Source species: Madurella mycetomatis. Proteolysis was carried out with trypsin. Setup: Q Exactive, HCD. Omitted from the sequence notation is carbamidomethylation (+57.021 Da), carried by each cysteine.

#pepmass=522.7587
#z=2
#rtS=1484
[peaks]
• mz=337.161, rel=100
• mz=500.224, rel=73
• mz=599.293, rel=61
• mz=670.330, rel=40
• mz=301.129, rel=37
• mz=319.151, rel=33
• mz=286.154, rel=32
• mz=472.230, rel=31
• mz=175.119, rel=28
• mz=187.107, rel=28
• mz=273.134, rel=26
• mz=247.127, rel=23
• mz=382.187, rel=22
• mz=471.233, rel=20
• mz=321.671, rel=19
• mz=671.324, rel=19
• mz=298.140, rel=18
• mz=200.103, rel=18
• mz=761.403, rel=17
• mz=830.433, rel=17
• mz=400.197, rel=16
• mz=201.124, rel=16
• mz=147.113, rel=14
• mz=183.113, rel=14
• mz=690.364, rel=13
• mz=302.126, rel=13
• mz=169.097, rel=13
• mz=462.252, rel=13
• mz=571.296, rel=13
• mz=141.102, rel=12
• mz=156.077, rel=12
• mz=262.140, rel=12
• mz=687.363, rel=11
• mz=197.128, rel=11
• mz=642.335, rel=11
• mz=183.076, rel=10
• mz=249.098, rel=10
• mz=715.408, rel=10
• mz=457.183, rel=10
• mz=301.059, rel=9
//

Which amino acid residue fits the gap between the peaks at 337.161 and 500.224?
The peaks are 163.063 apart, matching tyrosine (Y) with residue mass 163.063.

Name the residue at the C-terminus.
D (aspartate).

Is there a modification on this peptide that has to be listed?
No, there is none to report.

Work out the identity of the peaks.
y2 247.127; b2 200.103; b3 337.161; b4 500.224; b5 599.293; b6 670.330; b2-17 183.076; b3-18 319.151; a4 472.230; a5 571.296; a6 642.335; HYV internal 400.197; HYVA internal 471.233

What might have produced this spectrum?
AQHYVAQLD (secure, 99%)